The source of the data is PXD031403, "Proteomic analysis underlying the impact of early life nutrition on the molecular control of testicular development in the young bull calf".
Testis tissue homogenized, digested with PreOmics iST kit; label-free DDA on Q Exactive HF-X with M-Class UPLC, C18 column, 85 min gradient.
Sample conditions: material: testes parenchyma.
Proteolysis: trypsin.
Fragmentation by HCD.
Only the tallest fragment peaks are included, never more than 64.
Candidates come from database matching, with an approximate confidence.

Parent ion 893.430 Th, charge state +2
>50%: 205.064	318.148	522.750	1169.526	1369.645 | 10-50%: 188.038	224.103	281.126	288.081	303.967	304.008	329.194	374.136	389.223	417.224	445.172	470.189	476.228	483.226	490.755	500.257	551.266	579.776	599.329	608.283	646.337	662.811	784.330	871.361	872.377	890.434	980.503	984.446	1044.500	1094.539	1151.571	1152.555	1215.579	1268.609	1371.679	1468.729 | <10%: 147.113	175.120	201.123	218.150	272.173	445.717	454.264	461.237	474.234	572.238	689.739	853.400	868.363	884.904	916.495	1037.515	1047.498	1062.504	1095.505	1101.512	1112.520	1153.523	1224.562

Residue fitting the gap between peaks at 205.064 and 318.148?
The observed gap, 113.084, agrees with the residue mass of leucine or isoleucine (L/I), 113.084.

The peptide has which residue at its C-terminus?
Lysine [K].

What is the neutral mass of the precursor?
1784.845 Da; that is (m/z − 1.00728) times 2.

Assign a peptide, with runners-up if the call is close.
1) GM(ox)LVTVGQLSC(cam)YDQAK	high, 99%

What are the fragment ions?
y1	147.11
y2-NH3	201.12
b2	205.06
y2	218.15
b3	318.15
b5-CH4SO	454.26
y4	461.24
b5-H2O	500.26
b6-H2O	599.33
y6	784.33
y7	871.36
y8	984.45
y9	1112.52
y10	1169.53
y11	1268.61
y12	1369.65
y13	1468.73

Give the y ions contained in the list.
y1, y2, y4, y6, y7, y8, y9, y10, y11, y12 and y13.

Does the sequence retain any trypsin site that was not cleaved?
Zero missed sites.

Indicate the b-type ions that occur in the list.
b2 and b3.

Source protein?
Mitochondrial dicarboxylate carrier (SLC25A10, A0AAA9TQD3), residues 171 to 186.